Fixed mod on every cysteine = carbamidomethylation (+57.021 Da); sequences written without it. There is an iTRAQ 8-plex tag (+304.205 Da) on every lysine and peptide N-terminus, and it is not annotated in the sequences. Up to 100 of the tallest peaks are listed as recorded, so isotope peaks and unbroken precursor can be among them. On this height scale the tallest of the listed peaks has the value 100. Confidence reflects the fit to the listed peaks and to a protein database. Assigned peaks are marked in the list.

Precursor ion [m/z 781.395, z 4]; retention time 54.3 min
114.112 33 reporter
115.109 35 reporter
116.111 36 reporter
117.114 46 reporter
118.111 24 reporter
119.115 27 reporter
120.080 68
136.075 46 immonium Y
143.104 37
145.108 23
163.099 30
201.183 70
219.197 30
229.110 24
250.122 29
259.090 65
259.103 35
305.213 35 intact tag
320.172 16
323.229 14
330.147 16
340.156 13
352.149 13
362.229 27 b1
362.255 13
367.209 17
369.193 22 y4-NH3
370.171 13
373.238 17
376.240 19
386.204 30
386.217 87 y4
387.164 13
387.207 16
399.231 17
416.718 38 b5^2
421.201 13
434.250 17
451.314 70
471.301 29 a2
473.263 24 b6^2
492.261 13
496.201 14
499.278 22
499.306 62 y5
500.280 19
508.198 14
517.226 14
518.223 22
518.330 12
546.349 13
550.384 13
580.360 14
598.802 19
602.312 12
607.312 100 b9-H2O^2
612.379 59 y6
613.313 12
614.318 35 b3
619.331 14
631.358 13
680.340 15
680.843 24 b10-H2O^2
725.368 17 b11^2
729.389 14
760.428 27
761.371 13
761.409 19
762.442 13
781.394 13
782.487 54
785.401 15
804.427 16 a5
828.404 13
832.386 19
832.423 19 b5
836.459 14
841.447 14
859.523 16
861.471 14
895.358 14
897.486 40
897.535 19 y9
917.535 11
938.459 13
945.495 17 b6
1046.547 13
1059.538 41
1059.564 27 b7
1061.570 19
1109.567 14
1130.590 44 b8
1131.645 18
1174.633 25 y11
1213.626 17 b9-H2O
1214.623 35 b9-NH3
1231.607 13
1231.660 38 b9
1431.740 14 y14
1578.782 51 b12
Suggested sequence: GHN(+0.98)FALNATFAEIDAANYDGLLLPGGR (prob. 98%)
Calculated mass: 3121.5776 Da
Matched intensity: 44%
Cleavages seen: 15 of 26

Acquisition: The material is from Arachis hypogaea. The proteins underwent trypsin digestion. Data acquired on TripleTOF 5600.